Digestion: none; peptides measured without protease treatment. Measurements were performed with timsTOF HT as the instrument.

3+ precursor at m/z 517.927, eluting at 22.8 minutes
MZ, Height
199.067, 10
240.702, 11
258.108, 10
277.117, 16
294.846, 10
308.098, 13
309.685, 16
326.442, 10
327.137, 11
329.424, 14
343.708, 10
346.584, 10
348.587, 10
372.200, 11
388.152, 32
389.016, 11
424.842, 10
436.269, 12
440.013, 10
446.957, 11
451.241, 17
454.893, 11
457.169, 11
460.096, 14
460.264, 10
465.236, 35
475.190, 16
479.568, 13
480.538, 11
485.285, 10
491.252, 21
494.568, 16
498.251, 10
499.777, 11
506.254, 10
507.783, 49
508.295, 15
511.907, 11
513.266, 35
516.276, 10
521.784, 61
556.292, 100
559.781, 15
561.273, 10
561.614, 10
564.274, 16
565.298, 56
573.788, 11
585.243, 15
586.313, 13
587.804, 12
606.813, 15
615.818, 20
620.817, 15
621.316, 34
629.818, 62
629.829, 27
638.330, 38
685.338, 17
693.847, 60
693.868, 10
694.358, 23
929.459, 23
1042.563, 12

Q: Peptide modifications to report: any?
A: Modifications to report: none.

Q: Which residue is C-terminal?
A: Residue: phenylalanine (F).

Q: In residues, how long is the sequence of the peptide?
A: 13 amino acid residues.

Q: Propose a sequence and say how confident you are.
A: KSREELGELSEQF
Estimated confidence: high, 99%
Competing matches: none in contention

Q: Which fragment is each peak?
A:
372.200,b6++
929.459,b8+
465.236,b8++
1042.563,b9+
521.784,b9++
565.298,b10++
629.818,b11++
693.847,b12++
277.117,y2-NH3+
513.266,b9-NH3++
556.292,b10-H2O++
620.817,b11-H2O++
621.316,b11-NH3++
685.338,b12-NH3++
258.108,internal EQ

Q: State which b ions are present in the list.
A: b6, b8, b9, b10, b11 and b12.

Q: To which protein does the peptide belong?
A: Lon protease homolog 2, peroxisomal (Lonp2, Q9DBN5), residues 138 to 150.

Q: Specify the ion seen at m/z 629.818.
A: The peak at m/z 629.818 belongs to b11++, i.e. the first 11 residues (KSREELGELSE), charge 2+.